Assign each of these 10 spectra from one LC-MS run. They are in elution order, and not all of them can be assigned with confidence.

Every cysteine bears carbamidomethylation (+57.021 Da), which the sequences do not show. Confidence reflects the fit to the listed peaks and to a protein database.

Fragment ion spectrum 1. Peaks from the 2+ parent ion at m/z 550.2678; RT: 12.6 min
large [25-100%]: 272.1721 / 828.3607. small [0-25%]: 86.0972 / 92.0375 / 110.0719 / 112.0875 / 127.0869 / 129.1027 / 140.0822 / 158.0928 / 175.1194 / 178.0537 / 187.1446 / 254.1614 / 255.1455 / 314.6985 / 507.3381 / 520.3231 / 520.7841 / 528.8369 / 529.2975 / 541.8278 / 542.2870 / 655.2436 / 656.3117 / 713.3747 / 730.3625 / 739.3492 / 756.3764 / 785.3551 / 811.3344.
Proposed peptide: [Carbamyl]-LNNRDGDPR (low)
Observed mass: 1098.521 Da
Peak identities: {"175.1194": "y1", "272.1721": "y2", "656.3117": "b5", "828.3607": "b7", "158.0928": "y1-NH3", "254.1614": "y2-H2O", "255.1455": "y2-NH3", "811.3344": "b7-NH3", "129.1027": "a1", "86.0972": "immonium L/I", "112.0875": "immonium R-NH3"}

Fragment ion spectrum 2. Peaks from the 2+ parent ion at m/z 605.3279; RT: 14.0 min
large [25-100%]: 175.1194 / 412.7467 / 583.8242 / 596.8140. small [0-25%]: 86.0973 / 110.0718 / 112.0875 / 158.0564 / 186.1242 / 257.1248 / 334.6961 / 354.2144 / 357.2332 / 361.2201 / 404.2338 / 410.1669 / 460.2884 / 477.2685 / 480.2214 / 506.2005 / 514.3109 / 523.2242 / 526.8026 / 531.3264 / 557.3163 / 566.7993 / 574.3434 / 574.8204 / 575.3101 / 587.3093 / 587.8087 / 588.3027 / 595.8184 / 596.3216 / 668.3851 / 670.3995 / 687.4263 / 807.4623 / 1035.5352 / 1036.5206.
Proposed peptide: EPSNIHAVVSR picked at isotope +1 (very high)
Formula: C51H85N17O17
Share of listed intensity explained: 29%
Protein's organism: Candidatus Nitrospira
Observed mass: 1208.641 Da (M+1 peak)
Peak identities: {"175.1194": "y1", "361.2201": "y3", "460.2884": "y4", "531.3264": "y5", "668.3851": "y6", "334.6961": "y6^2", "410.1669": "b4-H2O", "595.8184": "prec-H2O^2", "86.0973": "immonium L/I", "110.0718": "immonium H", "112.0875": "immonium R-NH3", "596.3216": "prec-H2O^2 M+1"}

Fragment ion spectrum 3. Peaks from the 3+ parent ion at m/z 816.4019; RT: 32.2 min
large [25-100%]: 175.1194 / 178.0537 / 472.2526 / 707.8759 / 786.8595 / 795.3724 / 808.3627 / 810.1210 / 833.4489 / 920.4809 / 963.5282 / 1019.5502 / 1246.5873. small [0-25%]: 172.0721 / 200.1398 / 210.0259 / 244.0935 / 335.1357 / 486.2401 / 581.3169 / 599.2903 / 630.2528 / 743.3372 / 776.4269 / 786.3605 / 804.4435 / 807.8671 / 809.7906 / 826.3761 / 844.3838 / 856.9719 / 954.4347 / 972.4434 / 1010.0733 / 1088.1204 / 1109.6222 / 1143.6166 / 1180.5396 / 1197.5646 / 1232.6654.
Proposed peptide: FTHEDLTQN[Deamidated]QGGVVSGTNSSVLR (high)
Formula: C102H163N31O39
Error: +4.7 ppm
Share of listed intensity explained: 36%
Protein's organism: Candidatus Nitrospira
Observed mass: 2446.184 Da
Peak identities: {"175.1194": "y1", "776.4269": "y7", "833.4489": "y8", "920.4809": "y9", "1019.5502": "y10", "1232.6654": "y13", "630.2528": "b5", "743.3372": "b6", "844.3838": "b7", "972.4434": "b8", "807.8671": "b15^2", "826.3761": "b7-H2O", "954.4347": "b8-H2O"}

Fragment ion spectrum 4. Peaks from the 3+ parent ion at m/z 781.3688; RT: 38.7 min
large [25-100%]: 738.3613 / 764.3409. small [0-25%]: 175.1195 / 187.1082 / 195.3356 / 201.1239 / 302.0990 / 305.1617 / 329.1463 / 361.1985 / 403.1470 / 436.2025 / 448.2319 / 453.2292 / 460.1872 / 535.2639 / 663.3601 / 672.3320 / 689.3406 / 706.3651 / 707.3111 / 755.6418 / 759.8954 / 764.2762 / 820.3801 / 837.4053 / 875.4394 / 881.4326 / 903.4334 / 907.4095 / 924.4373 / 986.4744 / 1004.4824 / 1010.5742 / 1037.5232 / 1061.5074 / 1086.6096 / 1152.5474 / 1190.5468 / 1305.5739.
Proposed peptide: GSQYRDPVTGEDISMK[Carbamyl]SSWR (high)
Formula: C98H152N30O35S
Error: +3.8 ppm
Share of listed intensity explained: 31%
Protein's organism: Candidatus Nitrospira
Observed mass: 2341.085 Da
Peak identities: {"175.1195": "y1", "361.1985": "y2", "448.2319": "y3", "535.2639": "y4", "706.3651": "y5", "837.4053": "y6", "924.4373": "y7", "1037.5232": "y8", "1152.5474": "y9", "707.3111": "b6", "903.4334": "b8", "1004.4824": "b9", "1061.5074": "b10", "1190.5468": "b11", "1305.5739": "b12", "689.3406": "y5-NH3", "820.3801": "y6-NH3", "907.4095": "y7-NH3", "986.4744": "b9-H2O", "875.4394": "a8", "302.0990": "int. GED", "403.1470": "int. TGED"}

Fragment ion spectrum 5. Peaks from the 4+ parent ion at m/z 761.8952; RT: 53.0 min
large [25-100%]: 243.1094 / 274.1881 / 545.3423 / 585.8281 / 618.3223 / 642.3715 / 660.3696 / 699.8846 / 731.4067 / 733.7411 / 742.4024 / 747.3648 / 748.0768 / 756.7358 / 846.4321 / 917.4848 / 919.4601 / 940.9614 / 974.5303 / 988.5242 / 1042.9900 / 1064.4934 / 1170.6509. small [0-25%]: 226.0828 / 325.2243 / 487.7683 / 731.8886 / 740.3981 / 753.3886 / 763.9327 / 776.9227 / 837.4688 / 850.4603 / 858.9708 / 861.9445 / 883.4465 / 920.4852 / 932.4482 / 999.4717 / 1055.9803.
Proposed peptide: none found
Observed mass: 3043.552 Da

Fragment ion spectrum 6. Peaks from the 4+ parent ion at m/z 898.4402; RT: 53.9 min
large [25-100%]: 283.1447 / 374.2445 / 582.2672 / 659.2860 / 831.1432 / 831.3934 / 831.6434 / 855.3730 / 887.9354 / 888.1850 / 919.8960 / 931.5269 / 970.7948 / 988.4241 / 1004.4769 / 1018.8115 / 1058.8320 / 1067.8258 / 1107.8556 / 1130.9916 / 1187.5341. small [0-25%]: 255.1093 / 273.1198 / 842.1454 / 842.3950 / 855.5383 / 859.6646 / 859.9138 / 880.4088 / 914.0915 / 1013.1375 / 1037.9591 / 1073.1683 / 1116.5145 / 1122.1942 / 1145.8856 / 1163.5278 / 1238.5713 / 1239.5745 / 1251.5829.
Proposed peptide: no confident match
Observed mass: 3589.732 Da

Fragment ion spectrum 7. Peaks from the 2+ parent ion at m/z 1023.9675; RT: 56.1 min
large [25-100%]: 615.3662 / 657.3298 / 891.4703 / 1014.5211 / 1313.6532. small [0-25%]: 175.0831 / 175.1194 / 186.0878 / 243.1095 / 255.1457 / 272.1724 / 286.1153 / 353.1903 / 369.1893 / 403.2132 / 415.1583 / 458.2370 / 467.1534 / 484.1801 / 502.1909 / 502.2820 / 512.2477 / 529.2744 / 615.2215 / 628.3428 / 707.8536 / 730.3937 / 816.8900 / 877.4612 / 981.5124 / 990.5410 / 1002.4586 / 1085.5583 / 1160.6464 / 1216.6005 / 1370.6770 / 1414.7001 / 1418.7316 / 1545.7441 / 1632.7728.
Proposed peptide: [Carbamyl]-GGQESMTPMAHFDLVMPR (high)
Formula: C86H135N25O27S3
Error: +4.1 ppm
Share of listed intensity explained: 72%
Protein's organism: Candidatus Nitrospira
Observed mass: 2045.920 Da
Peak identities: {"175.1194": "y1", "272.1724": "y2", "403.2132": "y3", "502.2820": "y4", "615.3662": "y5", "730.3937": "y6", "877.4612": "y7", "1014.5211": "y8", "1085.5583": "y9", "1216.6005": "y10", "1313.6532": "y11", "657.3298": "y11^2", "1414.7001": "y12", "707.8536": "y12^2", "1545.7441": "y13", "1632.7728": "y14", "816.8900": "y14^2", "286.1153": "b3", "415.1583": "b4", "502.1909": "b5", "255.1457": "y2-NH3", "484.1801": "b5-H2O", "615.2215": "b6-H2O", "186.0878": "int. GQ"}

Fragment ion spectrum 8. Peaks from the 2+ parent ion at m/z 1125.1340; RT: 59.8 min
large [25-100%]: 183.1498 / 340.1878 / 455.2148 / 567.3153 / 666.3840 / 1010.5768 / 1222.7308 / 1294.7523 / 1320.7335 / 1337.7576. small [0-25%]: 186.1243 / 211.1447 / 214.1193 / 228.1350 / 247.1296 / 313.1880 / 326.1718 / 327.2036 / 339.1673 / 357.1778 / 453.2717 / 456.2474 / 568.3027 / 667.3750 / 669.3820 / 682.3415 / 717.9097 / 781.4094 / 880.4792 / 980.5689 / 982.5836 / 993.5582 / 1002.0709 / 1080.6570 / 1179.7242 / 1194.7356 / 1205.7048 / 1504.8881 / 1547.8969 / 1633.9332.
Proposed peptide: [Carbamyl]-AVAGLRDKGVIVDPIELNVVE (very low); or AVAGLRDK[Carbamyl]GVIVDPIELNVVE (very low)
Positional isomers that this scan does not fully resolve.
Observed mass: 2248.253 Da
Peak identities (best match): {"247.1296": "y2", "214.1193": "b2", "1010.5768": "b10", "1222.7308": "b12", "1337.7576": "b13", "669.3820": "b13^2", "717.9097": "b14^2", "1547.8969": "b15", "1002.0709": "b19^2", "993.5582": "b10-NH3", "1205.7048": "b12-NH3", "1320.7335": "b13-NH3", "186.1243": "a2", "982.5836": "a10", "1194.7356": "a12", "228.1350": "int. VAG", "313.1880": "int. NVV", "326.1718": "int. DPI", "327.2036": "int. LNV", "339.1673": "int. ELN-H2O", "340.1878": "int. PIE", "357.1778": "int. ELN", "453.2717": "int. PIEL", "455.2148": "int. DPIE", "456.2474": "int. ELNV", "567.3153": "int. PIELN", "666.3840": "int. PIELNV"}

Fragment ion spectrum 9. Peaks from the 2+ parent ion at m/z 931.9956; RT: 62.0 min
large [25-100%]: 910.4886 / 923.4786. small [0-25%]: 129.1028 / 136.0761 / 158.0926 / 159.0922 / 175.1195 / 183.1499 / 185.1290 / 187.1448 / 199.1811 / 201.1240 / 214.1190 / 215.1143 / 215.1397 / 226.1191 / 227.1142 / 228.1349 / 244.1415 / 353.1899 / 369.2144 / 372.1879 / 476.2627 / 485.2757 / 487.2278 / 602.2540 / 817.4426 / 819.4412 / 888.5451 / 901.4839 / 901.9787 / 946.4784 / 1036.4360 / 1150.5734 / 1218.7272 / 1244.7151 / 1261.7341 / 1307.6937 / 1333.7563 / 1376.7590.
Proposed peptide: SRQDDSFAEK[Carbamyl]LLAALR (very low)
Observed mass: 1861.977 Da
Peak identities: {"175.1195": "y1", "1261.7341": "y11", "1376.7590": "y12", "244.1415": "b2", "487.2278": "b4", "602.2540": "b5", "1036.4360": "b9", "158.0926": "y1-NH3", "1244.7151": "y11-NH3", "227.1142": "b2-NH3", "923.4786": "prec-NH3^2", "372.1879": "int. AEK[Carbamyl]", "485.2757": "int. AEK[Carbamyl]L"}

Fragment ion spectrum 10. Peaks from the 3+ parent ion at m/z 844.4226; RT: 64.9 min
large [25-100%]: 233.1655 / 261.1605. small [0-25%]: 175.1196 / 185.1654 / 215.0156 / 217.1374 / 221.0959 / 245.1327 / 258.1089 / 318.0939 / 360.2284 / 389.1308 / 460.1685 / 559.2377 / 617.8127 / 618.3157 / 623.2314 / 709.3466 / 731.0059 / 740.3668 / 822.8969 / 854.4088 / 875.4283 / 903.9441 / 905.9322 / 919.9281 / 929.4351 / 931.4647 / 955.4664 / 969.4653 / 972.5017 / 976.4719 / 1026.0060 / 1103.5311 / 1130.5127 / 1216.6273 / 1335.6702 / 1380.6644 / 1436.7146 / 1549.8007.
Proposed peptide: FLVSDDAAYITGHVLHVNGGMLMA (high)
Formula: C113H175N29O33S2
Error: +4.4 ppm
Share of listed intensity explained: 56%
Protein's organism: Candidatus Nitrospira
Observed mass: 2530.246 Da
Peak identities: {"221.0959": "y2", "929.4351": "y9", "1335.6702": "y13", "1436.7146": "y14", "1549.8007": "y15", "261.1605": "b2", "360.2284": "b3", "233.1655": "a2", "217.1374": "int. ML-CO", "245.1327": "int. ML", "258.1089": "int. DAA", "318.0939": "int. SDD", "389.1308": "int. SDDA"}

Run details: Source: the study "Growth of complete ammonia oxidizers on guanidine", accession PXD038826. Sample species: Candidatus Nitrospira inopinata. Peptides were generated by digestion with trypsin. The instrument in this experiment was Q Exactive HF; ions were fragmented by HCD.